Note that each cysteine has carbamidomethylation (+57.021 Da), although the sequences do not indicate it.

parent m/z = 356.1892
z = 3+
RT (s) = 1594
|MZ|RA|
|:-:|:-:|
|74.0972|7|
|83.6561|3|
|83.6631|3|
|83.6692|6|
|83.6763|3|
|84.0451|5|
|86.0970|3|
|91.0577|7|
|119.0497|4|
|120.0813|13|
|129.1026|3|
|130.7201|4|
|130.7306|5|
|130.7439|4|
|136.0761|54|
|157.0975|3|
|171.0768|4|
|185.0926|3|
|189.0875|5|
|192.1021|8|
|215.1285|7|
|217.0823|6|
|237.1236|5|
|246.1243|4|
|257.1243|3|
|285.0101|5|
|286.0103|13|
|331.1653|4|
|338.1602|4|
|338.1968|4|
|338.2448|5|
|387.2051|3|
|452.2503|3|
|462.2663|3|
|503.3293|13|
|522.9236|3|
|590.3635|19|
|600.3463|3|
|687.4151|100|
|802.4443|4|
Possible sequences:
#1 YTDPSSLRK: 0.99
Elemental formula: C46H75N13O16; Theoretical neutral mass: 1065.5455 Da; Precursor error: +0.3 ppm; Intensity explained: 62%; Bonds covered: 5 of 8; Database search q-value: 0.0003; Precursor neutral mass: 1065.546 Da; Residues the ladder does not order: S6-K9
Annotated peaks:
| m/z | ion |
|---|---|
| 503.3293 | y4 |
| 590.3635 | y5 |
| 687.4151 | y6 |
| 802.4443 | y7 |
| 452.2503 | y8++ |
| 129.1026 | y1-H2O |
| 237.1236 | a2 |
| 157.0975 | int. PS-CO |
| 185.0926 | int. PS |
| 189.0875 | int. TD-CO |
| 217.0823 | int. TD |
| 86.0970 | imm(L/I) |
| 136.0761 | imm(Y) |

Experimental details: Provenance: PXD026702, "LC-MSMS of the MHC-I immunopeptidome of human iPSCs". The biological material was derived from Homo sapiens. The peptides went into the measurement without being digested by a protease. These spectra were measured on Q Exactive HF.